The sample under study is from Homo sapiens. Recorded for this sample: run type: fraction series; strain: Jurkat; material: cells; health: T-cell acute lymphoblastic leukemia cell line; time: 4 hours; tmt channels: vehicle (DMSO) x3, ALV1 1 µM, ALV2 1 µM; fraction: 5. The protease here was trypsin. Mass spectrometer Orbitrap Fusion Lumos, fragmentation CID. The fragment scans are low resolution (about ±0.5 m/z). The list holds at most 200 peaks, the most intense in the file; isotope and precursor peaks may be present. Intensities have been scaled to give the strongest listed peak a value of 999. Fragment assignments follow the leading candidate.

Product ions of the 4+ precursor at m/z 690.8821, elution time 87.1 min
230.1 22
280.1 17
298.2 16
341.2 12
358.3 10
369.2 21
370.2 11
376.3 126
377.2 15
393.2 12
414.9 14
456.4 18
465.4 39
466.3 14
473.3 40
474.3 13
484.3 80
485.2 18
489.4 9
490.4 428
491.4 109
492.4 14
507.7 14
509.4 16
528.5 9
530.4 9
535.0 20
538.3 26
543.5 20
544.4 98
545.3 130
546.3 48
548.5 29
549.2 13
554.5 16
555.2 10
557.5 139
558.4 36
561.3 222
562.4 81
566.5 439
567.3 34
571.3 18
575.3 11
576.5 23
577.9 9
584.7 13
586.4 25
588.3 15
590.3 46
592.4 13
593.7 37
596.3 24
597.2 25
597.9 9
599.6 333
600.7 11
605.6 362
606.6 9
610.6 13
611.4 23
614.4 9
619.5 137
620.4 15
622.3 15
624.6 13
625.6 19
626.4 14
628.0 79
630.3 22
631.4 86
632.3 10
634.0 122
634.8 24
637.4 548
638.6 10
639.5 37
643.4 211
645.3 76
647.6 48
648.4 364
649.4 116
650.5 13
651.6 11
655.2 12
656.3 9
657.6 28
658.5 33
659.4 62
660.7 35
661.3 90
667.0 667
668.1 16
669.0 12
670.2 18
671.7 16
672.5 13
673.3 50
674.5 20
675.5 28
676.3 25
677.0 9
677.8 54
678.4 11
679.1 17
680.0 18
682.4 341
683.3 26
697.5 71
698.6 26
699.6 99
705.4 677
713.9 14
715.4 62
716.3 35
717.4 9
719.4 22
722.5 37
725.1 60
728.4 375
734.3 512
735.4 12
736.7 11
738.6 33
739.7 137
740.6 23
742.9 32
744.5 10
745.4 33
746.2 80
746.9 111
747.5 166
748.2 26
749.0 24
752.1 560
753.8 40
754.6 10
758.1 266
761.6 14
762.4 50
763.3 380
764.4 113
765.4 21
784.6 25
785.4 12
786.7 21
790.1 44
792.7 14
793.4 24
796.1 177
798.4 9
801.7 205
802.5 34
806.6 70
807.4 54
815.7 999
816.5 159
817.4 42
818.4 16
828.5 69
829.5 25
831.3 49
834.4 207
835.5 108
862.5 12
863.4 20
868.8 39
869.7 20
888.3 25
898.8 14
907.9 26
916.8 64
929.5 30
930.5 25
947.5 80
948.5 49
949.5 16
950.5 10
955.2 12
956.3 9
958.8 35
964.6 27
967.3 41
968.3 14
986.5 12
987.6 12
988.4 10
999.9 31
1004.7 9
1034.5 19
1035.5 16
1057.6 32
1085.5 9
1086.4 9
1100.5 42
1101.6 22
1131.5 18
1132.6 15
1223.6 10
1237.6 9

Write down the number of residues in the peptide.
23 residues in total.

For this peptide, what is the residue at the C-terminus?
Lysine (K)

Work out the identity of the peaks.
376.3 [y1]; 490.4 [y2]; 561.3 [y3]; 648.4 [y4]; 763.3 [y5]; 834.4 [y6]; 947.5 [y7]; 566.5 [y9^2]; 762.4 [y13^2]; 739.7 [y20^3]; 545.3 [b3]; 715.4 [b5]; 828.5 [b6]; 619.5 [b10^2]; 746.9 [b13^2]; 815.7 [b14^2]; 643.4 [b17^3]; 667.0 [b18^3]; 705.4 [b19^3]; 758.1 [b21^3]; 473.3 [y2-NH3]; 631.4 [y4-NH3]; 745.4 [y5-H2O]; 544.4 [y3-NH3 or b14^3]; 734.3 [y12^2 or b20^3]; 377.2 [y1 M+1]; 474.3 [y2-NH3 M+1]; 491.4 [y2 M+1]; 546.3 [b3 M+1]; 562.4 [y3 M+1]; 632.3 [y4-NH3 M+1]; 649.4 [y4 M+1]; 716.3 [b5 M+1]; 764.4 [y5 M+1]; 829.5 [b6 M+1]; 835.5 [y6 M+1]; 948.5 [y7 M+1]

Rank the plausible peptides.
(tmt)-TVDLGLTGNHGVVHPSLADSANK(tmt)
Confidence in the match: firm

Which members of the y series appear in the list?
y1, y2, y3, y4, y5, y6, y7, y9, y13 and y20.

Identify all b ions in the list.
b3, b5, b6, b10, b13, b14, b17, b18, b19 and b21.

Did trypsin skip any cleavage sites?
None were missed.